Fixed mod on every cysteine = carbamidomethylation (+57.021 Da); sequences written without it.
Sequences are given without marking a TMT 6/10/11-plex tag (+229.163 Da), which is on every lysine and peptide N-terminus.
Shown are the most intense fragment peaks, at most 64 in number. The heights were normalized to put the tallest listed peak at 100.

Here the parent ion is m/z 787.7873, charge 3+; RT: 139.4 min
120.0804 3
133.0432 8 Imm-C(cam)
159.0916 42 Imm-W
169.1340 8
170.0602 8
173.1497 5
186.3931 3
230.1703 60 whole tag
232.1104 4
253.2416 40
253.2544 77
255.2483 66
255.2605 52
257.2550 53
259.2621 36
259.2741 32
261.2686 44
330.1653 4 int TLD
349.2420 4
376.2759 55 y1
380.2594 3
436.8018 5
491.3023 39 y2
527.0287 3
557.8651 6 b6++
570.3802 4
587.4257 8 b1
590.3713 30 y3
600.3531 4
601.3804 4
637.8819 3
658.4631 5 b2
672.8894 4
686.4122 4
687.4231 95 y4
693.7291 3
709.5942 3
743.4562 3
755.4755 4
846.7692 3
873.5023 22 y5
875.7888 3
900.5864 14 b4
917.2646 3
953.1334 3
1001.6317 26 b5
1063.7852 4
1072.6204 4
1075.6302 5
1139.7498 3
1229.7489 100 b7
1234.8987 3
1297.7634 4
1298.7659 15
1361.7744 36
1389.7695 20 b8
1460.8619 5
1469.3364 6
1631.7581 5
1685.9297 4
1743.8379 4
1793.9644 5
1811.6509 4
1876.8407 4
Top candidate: KAEITLDCVWPVDK - 99%
Modified residues: only the fixed ones
Calculated mass: 2360.3382 Da
Error: +0.8 ppm
Bonds covered: 12 of 13
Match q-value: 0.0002
Protein match: Nuclear pore complex protein Nup98-Nup96 (MGAL_10B024820, A0A8B6DUI3)
Position in protein: 853-866

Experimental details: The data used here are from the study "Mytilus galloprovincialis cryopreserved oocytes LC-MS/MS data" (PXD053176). The sample derives from Mytilus galloprovincialis. Recorded for this sample: material: oocytes; multiplexed conditions: seawater control, DMSO 1.5 M, ethylene glycol 1.5 M, each cryoprotectant with flash freezing or monitored slow freezing; fraction: 6. Protease for the digest: trypsin. The peptides were measured on LTQ Orbitrap Elite.